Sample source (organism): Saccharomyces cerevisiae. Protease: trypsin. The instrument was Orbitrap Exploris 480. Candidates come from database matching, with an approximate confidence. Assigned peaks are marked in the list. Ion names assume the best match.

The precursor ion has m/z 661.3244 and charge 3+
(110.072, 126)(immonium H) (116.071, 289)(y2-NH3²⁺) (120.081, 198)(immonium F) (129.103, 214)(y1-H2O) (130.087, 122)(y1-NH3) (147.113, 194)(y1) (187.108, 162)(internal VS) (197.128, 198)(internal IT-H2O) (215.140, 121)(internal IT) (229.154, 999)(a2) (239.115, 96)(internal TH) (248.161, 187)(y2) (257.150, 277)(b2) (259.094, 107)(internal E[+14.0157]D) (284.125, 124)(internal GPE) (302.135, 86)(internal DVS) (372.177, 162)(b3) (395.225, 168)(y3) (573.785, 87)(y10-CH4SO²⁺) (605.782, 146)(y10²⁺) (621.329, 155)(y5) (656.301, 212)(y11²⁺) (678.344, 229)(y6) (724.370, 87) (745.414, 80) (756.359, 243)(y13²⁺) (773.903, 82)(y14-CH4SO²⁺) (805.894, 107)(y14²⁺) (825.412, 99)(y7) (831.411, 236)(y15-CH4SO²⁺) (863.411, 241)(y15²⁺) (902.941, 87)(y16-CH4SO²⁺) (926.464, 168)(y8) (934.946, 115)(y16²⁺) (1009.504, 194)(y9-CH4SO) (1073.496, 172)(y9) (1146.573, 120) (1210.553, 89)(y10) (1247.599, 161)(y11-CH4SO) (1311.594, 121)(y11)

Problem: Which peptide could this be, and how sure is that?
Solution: LE[+14.0157]DVSITHM[+15.9949]TFGPEFTK
Assignment confidence: 90%